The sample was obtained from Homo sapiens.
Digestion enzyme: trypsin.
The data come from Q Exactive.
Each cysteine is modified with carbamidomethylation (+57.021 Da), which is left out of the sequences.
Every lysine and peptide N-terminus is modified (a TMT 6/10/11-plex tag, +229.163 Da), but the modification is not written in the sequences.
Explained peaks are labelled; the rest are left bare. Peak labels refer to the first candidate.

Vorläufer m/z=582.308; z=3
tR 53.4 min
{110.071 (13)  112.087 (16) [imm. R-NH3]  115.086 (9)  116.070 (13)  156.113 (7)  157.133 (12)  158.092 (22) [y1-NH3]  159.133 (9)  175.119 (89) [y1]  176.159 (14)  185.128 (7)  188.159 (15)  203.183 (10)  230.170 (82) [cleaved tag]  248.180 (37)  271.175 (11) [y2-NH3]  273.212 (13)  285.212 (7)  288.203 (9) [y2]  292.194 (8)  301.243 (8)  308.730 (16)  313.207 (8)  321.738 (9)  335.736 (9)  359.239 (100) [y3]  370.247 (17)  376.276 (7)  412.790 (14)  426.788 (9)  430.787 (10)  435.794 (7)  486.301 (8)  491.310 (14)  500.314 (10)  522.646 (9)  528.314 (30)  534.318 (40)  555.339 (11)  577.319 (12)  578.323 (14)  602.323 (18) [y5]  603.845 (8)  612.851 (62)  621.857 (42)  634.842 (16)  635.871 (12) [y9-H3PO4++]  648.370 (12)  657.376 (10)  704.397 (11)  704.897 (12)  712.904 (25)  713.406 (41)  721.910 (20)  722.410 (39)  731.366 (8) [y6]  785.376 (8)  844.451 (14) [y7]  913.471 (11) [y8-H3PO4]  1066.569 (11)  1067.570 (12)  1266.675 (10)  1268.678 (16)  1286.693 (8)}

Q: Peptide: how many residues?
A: It contains 10 residues.

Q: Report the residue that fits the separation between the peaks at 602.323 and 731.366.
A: gap=129.043; residue=glutamate (E); residue mass=129.043

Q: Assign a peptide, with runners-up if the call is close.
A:
* M[+15.9949]KS[+79.9663]LEQDALR (99%)